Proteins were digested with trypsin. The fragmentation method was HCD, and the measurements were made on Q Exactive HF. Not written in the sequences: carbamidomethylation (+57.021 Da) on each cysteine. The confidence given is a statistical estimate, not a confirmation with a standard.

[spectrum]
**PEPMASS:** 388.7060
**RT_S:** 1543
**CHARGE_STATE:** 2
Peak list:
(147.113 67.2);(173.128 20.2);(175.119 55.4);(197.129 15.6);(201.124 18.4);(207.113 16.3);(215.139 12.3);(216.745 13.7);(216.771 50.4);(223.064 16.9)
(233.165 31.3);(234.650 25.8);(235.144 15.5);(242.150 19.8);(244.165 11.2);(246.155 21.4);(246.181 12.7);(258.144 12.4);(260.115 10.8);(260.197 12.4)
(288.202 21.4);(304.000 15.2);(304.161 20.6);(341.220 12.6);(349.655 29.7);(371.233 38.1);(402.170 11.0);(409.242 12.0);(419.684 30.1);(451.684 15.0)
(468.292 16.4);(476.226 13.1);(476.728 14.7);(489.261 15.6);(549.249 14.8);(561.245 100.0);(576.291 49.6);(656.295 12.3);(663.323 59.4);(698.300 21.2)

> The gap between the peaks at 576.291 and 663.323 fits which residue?
Subtraction gives 87.032, which matches the residue mass of serine (S) (87.032).

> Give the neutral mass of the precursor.
(m/z − 1.00728) × 2 = 775.397 Da.

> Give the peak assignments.
175.119	y1 +R
489.261	y4 +GAW
576.291	y5 +S
663.323	y6 +S
201.124	b2 +LS
173.128	a2

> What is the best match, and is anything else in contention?
LSSGAWR
Confidence in the match: 95%
Not ruled out: none

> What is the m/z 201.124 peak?
Identity of m/z 201.124: b2 - the first 2 residues (LS), charge 1+.